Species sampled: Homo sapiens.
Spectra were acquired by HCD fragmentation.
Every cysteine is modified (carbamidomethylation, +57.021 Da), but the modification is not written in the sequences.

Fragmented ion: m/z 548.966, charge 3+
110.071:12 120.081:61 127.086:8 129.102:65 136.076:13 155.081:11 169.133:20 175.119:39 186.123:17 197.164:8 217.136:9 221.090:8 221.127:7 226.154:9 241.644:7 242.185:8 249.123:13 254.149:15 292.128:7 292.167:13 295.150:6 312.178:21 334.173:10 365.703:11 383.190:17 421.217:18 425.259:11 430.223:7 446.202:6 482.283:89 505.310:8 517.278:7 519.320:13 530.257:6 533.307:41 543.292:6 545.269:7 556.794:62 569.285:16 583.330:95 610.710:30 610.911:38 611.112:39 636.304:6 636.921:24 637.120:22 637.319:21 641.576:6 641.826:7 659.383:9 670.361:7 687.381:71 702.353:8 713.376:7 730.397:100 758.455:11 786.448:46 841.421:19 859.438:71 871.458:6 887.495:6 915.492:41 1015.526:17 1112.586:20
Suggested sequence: KIYGAPGVEFTGLHR (99%)
PTMs: none; Calculated monoisotopic mass: 1643.8784 Da; Backbone bonds with an ion: 11 of 14; Protein: Lethal(2) giant larvae protein homolog 1 (LLGL1, Q15334); Residues: 59-73; Order not shown by the fragments: K1-I2, Y3-A5
Annotation:
  110.071 H immonium
  120.081 F immonium
  127.086 internal PG-CO
  136.076 Y immonium
  155.081 internal PG
  175.119 y1
  221.090 internal YG
  221.127 internal FT-CO
  241.644 y4++
  242.185 b2
  249.123 internal FT
  254.149 internal PGV
  292.128 internal YGA
  292.167 y5++
  295.150 y2-NH3
  312.178 y2
  334.173 internal IYG
  365.703 y6++
  383.190 internal PGVE
  421.217 y7-H2O++
  425.259 y3
  430.223 y7++
  482.283 y4
  505.310 a5
  530.257 internal PGVEF
  533.307 b5
  543.292 p-NH3+++
  556.794 y10++
  583.330 y5
  659.383 a7
  670.361 b7-NH3
  687.381 b7
  702.353 y13++
  713.376 y6-NH3
  730.397 y6
  758.455 a8
  786.448 b8
  841.421 y7-H2O
  859.438 y7
  887.495 a9
  915.492 b9
  1015.526 y9
  1112.586 y10